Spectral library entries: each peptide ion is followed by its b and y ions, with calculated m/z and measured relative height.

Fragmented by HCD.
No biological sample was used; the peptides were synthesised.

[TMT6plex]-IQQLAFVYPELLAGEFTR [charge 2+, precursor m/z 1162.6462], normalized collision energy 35
175.119 / 19 [y1]
276.167 / 5 [y2]
343.254 / 73 [b1]
423.235 / 24 [y3]
471.313 / 66 [b2]
552.278 / 3 [y4]
599.371 / 100 [b3]
609.299 / 12 [y5]
680.336 / 15 [y6]
712.456 / 83 [b4]
783.493 / 93 [b5]
793.420 / 12 [y7]
906.504 / 35 [y8]
930.561 / 90 [b6]
1029.629 / 94 [b7]
1035.547 / 6 [y9]
1132.600 / 94 [y10]
1192.693 / 64 [b8]
1295.663 / 94 [y11]
1394.731 / 52 [y12]
1418.788 / 8 [b10]
1531.872 / 5 [b11]
1541.800 / 68 [y13]
1612.837 / 88 [y14]
1644.956 / 4 [b12]
1715.993 / 2 [b13]
1725.921 / 38 [y15]
1853.980 / 22 [y16]
1902.057 / 2 [b15]
1982.038 / 33 [y17]

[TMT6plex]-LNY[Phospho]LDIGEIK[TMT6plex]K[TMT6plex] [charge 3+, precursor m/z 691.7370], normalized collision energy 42
343.254 / 59 [b1]
367.270 / 9 [y2^2+]
376.276 / 100 [y1]
423.812 / 28 [y3^2+]
457.297 / 48 [b2]
488.334 / 6 [y4^2+]
516.845 / 29 [y5^2+]
573.387 / 70 [y6^2+]
630.900 / 8 [y7^2+]
687.442 / 12 [y8^2+]
700.327 / 23 [b3]
733.534 / 12 [y2]
808.957 / 4 [y9^2+]
813.411 / 9 [b4]
846.618 / 6 [y3]
849.468 / 16 [b10^2+]
865.978 / 8 [y10^2+]
928.438 / 65 [b5]
975.660 / 5 [y4]
1032.682 / 18 [y5]
1041.522 / 9 [b6]
1098.543 / 9 [b7]
1145.766 / 4 [y6]
1227.586 / 14 [b8]
1260.793 / 10 [y7]

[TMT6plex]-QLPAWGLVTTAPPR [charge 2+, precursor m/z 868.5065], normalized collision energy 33
175.119 / 6 [y1]
272.172 / 3 [y2]
358.229 / 100 [b1]
369.224 / 22 [y3]
440.262 / 7 [y4]
471.313 / 94 [b2]
541.309 / 3 [y5]
568.366 / 3 [b3]
633.354 / 2 [y12^2+]
639.403 / 9 [b4]
642.357 / 5 [y6]
689.896 / 3 [y13^2+]
741.425 / 5 [y7]
825.482 / 8 [b5]
882.503 / 6 [b6]
911.531 / 13 [y9]
995.588 / 6 [b7]
1094.656 / 4 [b8]
1097.610 / 5 [y10]
1168.647 / 4 [y11]
1195.704 / 2 [b9]
1265.700 / 64 [y12]
1296.751 / 2 [b10]
1367.788 / 4 [b11]
1378.784 / 14 [y13]

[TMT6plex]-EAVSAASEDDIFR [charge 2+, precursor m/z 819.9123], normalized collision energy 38
175.119 / 66 [y1]
322.187 / 16 [y2]
359.213 / 71 [b1]
430.250 / 73 [b2]
435.271 / 100 [y3]
529.318 / 44 [b3]
550.298 / 62 [y4]
616.350 / 28 [b4]
665.325 / 15 [y5]
687.387 / 27 [b5]
758.425 / 27 [b6]
794.368 / 3 [y6]
845.457 / 8 [b7]
881.400 / 6 [y7]
952.437 / 7 [y8]
974.499 / 4 [b8]
1023.474 / 8 [y9]
1089.526 / 9 [b9]
1110.506 / 19 [y10]
1204.553 / 25 [b10]
1209.575 / 9 [y11]
1280.612 / 14 [y12]
1317.637 / 2 [b11]

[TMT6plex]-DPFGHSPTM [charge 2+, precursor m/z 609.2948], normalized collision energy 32
251.106 / 36 [y2]
345.197 / 64 [b1]
348.159 / 89 [y3]
392.203 / 48 [b5^2+]
435.191 / 22 [y4]
435.719 / 68 [b6^2+]
442.250 / 5 [b2]
484.245 / 24 [b7^2+]
534.769 / 25 [b8^2+]
572.250 / 3 [y5]
589.318 / 22 [b3]
629.271 / 2 [y6]
646.340 / 94 [b4]
783.399 / 85 [b5]
870.431 / 100 [b6]
873.392 / 8 [y8]